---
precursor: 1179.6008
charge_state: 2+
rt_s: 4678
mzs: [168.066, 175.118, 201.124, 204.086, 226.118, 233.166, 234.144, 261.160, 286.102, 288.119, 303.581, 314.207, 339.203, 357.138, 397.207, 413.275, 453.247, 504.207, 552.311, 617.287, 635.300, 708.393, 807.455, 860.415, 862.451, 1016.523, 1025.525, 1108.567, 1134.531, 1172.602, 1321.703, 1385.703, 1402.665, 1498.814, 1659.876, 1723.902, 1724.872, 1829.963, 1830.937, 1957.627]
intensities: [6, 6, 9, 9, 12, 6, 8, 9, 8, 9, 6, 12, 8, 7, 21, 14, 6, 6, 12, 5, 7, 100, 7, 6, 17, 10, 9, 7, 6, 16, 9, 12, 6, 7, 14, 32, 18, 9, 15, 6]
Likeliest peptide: FLSSEAPQINVFM[Oxidation]AVPTIYSK
Estimated confidence: confident, 99%
Modifications: oxidation on M13
Formula: C109H168N24O32S
Precursor error: -4.5 ppm
Explained intensity: 70%
From protein: Malonate--CoA ligase ACSF3, mitochondrial (ACSF3, Q58DN7)
Species: Bos taurus
Fragment annotation: 201.12 (int LS), 226.12 (int PQ), 233.17 (a(2)), 234.14 (y(2)), 261.16 (b(2)), 288.12 (int SEA), 339.20 (int PQI), 397.21 (y(3)), 453.25 (int PQIN), 552.31 (int PQINV), 617.29 (b(6)-H2O), 635.30 (b(6)), 708.39 (y(6)), 807.46 (y(7)), 860.42 (b(8)), 862.45 (y(15)^2+), 1025.53 (y(9)), 1172.60 (y(10)), 1321.70 (y(12)-CH4SO), 1385.70 (y(12)), 1498.81 (y(13)), 1723.90 (y(15)), 1830.94 (b(17)-H2O)

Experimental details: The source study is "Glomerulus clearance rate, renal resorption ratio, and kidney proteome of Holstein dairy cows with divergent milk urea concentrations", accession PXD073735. The sample originates from Bos taurus. Sample conditions: strain: German Holstein; material: kidney cortex and medulla; medium: total mixed ration, 15% crude protein. Enzyme: trypsin. Measured on Q Exactive HF.